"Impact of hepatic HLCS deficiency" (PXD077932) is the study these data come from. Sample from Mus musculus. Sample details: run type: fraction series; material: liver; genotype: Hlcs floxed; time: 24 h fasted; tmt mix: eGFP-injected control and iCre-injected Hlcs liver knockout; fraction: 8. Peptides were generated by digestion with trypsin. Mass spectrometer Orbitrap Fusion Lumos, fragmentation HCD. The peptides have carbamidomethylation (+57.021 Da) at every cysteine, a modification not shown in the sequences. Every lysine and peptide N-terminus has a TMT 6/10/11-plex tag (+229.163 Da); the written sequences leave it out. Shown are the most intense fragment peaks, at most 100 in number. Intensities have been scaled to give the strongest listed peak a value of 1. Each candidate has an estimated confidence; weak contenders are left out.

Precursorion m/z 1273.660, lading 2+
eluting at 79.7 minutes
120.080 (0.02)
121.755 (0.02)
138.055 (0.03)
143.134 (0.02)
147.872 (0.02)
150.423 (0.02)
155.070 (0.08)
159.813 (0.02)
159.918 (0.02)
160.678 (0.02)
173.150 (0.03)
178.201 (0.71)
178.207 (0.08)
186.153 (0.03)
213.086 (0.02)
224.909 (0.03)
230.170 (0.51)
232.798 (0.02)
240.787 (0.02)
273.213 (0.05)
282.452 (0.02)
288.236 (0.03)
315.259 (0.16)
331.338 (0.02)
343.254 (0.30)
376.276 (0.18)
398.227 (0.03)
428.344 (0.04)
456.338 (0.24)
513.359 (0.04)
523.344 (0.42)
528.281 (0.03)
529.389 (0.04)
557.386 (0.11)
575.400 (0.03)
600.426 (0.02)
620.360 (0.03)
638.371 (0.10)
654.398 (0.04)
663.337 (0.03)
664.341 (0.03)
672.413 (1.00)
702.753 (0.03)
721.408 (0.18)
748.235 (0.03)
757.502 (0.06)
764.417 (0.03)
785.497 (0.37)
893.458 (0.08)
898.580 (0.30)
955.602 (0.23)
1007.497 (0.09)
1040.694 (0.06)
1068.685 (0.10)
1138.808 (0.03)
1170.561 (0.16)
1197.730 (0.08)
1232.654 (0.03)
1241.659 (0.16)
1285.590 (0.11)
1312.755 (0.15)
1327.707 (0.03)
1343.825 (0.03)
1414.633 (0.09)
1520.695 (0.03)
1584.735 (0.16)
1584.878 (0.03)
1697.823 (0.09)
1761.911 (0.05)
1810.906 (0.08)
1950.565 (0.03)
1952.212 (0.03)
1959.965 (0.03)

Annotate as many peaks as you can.
672.41 -> b4, 230.17 -> whole tag, 523.34 -> y2, 785.50 -> b5, 898.58 -> b6, 343.25 -> b1, 456.34 -> b2, 955.60 -> b7, 376.28 -> y1, 721.41 -> y4-64, 1241.66 -> precursor-64^2, 315.26 -> a1, 1584.74 -> y12-64, 1170.56 -> y8-64, 1312.76 -> b10, 557.39 -> b3, 1285.59 -> y9-64, 638.37 -> y3, 1068.69 -> b8, 1414.63 -> y10-64, 1007.50 -> y7-64, 1697.82 -> y13-64, 1810.91 -> y14-64, 893.46 -> y6-64, 1197.73 -> b9, 1040.69 -> a8, 757.50 -> a5, 1761.91 -> b14, 428.34 -> a2, 529.39 -> a3, 654.40 -> b4-18, 620.36 -> y3-18, 1959.97 -> b16-64, 120.08 -> Imm-F

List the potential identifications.
LLTDILGIEDYNGDM(+15.99)DFK (prob. 99%)